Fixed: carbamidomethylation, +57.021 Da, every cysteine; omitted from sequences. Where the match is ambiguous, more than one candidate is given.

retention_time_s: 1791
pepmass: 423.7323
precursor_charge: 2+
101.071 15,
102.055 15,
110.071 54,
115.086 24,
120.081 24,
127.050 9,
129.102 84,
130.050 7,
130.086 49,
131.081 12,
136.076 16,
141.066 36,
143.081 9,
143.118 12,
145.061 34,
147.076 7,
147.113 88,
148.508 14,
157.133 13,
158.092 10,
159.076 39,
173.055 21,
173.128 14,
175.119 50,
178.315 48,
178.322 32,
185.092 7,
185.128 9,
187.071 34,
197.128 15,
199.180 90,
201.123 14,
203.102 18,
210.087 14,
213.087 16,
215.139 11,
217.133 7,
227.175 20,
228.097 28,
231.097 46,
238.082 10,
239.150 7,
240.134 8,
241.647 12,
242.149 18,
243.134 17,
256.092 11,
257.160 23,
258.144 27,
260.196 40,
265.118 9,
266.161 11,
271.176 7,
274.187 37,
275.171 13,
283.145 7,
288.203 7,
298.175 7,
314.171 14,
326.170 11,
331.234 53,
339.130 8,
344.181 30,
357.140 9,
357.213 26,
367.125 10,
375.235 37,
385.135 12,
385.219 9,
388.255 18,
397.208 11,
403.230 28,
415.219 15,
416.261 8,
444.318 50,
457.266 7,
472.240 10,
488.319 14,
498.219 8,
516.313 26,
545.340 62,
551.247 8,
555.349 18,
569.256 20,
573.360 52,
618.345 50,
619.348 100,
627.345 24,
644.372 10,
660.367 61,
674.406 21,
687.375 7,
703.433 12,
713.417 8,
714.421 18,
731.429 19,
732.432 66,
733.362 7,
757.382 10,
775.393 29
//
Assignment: DGTEIAIK
Match probability: 99%
PTMs: none | Precursor error: +0.7 ppm | Explained intensity: 30% | Measured neutral mass: 845.450 Da | Order not shown by the fragments: none
Matched peaks: 102.055 is Imm-E, 129.102 is y1-H2O+, 130.086 is y1-NH3+, 145.061 is a2+, 147.113 is y1+, 173.055 is b2+, 256.092 is b3-H2O+, 260.196 is y2+, 314.171 is EIA internal, 326.170 is TEI-H2O internal, 331.234 is y3+, 344.181 is TEI internal, 357.213 is y7-H2O++, 385.135 is b4-H2O+, 415.219 is parent-NH3++, 444.318 is y4+, 498.219 is b5-H2O+, 555.349 is y5-H2O+, 569.256 is b6-H2O+, 573.360 is y5+, 674.406 is y6+, 713.417 is y7-H2O+, 731.429 is y7+

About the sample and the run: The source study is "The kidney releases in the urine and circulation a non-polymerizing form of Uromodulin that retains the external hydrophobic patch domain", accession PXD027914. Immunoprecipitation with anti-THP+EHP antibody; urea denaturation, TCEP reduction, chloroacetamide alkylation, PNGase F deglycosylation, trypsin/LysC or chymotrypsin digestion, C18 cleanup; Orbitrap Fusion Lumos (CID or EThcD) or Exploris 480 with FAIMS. Sample conditions: organism: Homo sapiens; method: Orbitrap Fusion Lumos, trypsin digest, EThcD. enzyme=trypsin. Fragmentation was carried out by HCD.